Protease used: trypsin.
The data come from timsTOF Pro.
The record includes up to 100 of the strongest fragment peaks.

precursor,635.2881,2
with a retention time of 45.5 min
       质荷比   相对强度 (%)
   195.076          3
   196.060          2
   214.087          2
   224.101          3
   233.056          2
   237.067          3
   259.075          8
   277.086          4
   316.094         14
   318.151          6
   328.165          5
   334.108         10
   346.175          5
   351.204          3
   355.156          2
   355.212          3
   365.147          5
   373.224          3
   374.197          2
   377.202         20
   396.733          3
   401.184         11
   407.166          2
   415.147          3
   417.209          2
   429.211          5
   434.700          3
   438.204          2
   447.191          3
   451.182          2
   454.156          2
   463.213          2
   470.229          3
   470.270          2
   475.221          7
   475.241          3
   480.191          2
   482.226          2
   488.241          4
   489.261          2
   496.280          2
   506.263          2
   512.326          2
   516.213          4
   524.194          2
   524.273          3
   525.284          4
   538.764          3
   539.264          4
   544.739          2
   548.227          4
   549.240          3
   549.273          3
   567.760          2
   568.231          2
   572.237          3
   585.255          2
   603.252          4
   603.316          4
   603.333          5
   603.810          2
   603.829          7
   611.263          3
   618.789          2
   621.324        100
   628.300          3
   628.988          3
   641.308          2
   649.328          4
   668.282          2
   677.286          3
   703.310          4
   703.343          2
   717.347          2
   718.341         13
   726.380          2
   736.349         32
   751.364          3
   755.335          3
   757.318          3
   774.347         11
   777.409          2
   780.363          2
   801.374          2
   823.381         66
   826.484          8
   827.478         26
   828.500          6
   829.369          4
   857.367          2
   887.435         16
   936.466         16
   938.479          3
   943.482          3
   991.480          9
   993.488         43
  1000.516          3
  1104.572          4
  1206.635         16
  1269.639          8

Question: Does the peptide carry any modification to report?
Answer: Yes. The peptide carries the following: oxidation on M2.

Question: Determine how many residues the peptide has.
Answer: Its length is 11 residues.

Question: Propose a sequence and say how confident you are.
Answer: EM[+15.9949]GLSDPFTEK
Probability correct: 0.99
Next best: none in contention

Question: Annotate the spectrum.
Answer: y3 +TEK 377.202; y4 +F 524.273; y5 +P 621.324; y6 +D 736.349; y7 +S 823.381; y8 +L 936.466; y9 +G 993.488; b2 +EM[+15.9949] 277.086; b3 +G 334.108; b4 +L 447.191; y4-H2O 506.263; y5-H2O 603.316; y6-H2O 718.341; y9-H2O 2+ 488.241; b2-H2O 259.075; b3-H2O 316.094; b5-H2O 516.213; b6-CH4SO 585.255; b8-CH4SO 829.369; internal PFT-H2O 328.165; internal PFT 346.175; internal PFTE 475.221

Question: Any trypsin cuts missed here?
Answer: None were missed.

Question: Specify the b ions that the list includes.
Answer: b2, b3 and b4.

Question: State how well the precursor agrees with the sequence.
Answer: The theoretical value, m/z 635.2870, yields a relative error of +1.7 ppm.

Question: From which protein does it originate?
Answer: Serpin peptidase inhibitor, clade D (heparin cofactor), member 1 (A0A8C2F3U4, Cyprinus carpio), residues 421 to 431 (other genes whose proteins hold it: 2).